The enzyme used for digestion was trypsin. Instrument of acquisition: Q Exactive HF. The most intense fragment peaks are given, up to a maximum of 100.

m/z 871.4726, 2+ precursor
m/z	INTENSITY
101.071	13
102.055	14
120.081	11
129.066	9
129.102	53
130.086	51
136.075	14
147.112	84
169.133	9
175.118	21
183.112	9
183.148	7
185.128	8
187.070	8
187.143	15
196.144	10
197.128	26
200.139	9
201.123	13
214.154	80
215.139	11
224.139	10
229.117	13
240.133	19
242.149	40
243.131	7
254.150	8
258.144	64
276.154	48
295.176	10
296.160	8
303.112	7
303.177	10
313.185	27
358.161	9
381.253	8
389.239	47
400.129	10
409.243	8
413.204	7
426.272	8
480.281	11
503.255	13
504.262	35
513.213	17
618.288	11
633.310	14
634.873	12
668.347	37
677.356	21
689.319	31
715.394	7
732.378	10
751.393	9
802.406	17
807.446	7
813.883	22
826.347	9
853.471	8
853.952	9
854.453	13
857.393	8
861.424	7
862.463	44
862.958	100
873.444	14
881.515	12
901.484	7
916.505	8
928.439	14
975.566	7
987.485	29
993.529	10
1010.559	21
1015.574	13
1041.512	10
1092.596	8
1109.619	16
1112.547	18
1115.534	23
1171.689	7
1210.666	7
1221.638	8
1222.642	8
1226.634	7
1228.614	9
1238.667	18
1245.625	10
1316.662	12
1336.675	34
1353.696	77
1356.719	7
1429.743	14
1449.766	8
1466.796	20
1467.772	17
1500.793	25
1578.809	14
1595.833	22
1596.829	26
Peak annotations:
y1 147.112
y2 276.154
y3 389.239
y4 504.262
y5 633.310
y6 732.378
y7 861.424
y10 1245.625
y11 1316.662
y12 1429.743
y12 2+ 715.394
y13 1500.793
y14 2+ 807.446
b2 242.149
b3 313.185
b4 426.272
b8 881.515
b9 1010.559
b10 1109.619
b11 1238.667
b12 1353.696
b12 2+ 677.356
b13 1466.796
b14 1595.833
y1-H2O 129.102
y1-NH3 130.086
y2-H2O 258.144
y9-NH3 1115.534
y10-NH3 1228.614
y14-NH3 1596.829
b2-H2O 224.139
b3-H2O 295.176
b3-NH3 296.160
b4-NH3 409.243
b5-NH3 480.281
b9-NH3 993.529
b10-NH3 1092.596
b11-NH3 1221.638
b12-NH3 1336.675
b12-H2O 2+ 668.347
b13-NH3 1449.766
b14-NH3 1578.809
a1 101.071
a2 214.154
p-H2O 2+ 862.463
p-NH3 2+ 862.958
IA internal 185.128
EV-CO internal 201.123
LE-CO internal 215.139
EV internal 229.117
LE internal 243.131
EVE internal 358.161
E immonium 102.055
b11-NH3 isotope 1222.642
Peptide: QIALALRDEVEDLEK (very strong, 99%)
Modified residues: none
Theoretical neutral mass: 1740.9258 Da
Precursor error: +2.8 ppm
Share of listed intensity explained: 70%
Bond coverage: 12 of 14
Measured neutral mass: 1740.931 Da
Residues the ladder does not order: L6-D8